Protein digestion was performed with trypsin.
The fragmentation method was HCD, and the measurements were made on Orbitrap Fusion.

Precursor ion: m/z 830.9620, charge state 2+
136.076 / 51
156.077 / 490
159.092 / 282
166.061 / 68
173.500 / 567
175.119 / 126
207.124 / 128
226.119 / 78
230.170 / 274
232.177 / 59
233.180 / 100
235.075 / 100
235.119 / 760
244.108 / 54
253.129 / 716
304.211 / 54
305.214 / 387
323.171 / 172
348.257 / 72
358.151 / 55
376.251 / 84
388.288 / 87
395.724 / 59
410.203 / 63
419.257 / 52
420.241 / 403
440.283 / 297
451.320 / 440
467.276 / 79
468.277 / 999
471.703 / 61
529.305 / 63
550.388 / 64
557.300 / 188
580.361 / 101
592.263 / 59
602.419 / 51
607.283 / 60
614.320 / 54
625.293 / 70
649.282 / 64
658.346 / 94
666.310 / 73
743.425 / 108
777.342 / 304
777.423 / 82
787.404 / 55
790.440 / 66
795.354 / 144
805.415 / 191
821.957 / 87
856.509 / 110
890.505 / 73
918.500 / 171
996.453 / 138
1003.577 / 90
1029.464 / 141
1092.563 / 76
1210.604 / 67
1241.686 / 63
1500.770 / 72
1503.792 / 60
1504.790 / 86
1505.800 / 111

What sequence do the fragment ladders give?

The precursor, m/z 830.9620 with charge state 2+, has neutral mass 1659.909 Da.

Start at 19.018 (water plus a proton) and follow the y series from the C-terminus:
y1 451.320: +432.302 = K(+304.21)
y2 580.361: +129.041 = E
y3 743.425: +163.064 = Y
y4 856.509: +113.084 = L/I
y5 1003.577: +147.068 = F
y7 1241.686: +238.109 = a gap (could be H + T, in either order)
Subtract the last y ion from the whole peptide (MH+): 419.23 = D with the terminal +304.21

b ladder as read from the N-terminus, with a proton (1.007) as the base:
b1 420.241: +419.234 = D with the terminal +304.21
b2 557.300: +137.059 = H
b3 658.346: +101.046 = T
b4 805.415: +147.069 = F
b5 918.500: +113.085 = L/I
b7 1210.604: +292.104 = a gap (could be E + Y, in either order)
From the last b ion to the whole peptide (MH+, less water): 432.30 = K(+304.21)

The spectrum matches [TMTpro]-DHTFLYEK[TMTpro], whose calculated mass is 1659.912 Da. These steps cannot tell L from I.

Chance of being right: 99%
Fragment matches: 136.08 imm Y, 305.21 intact tag, 420.24 b(1), 451.32 y(1), 529.31 a(2), 557.30 b(2), 580.36 y(2), 658.35 b(3), 743.43 y(3), 777.42 a(4), 787.40 b(4)-H2O, 805.42 b(4), 821.96 prec-H2O^2+, 856.51 y(4), 890.51 a(5), 918.50 b(5), 1003.58 y(5), 1210.60 b(7), 1241.69 y(7)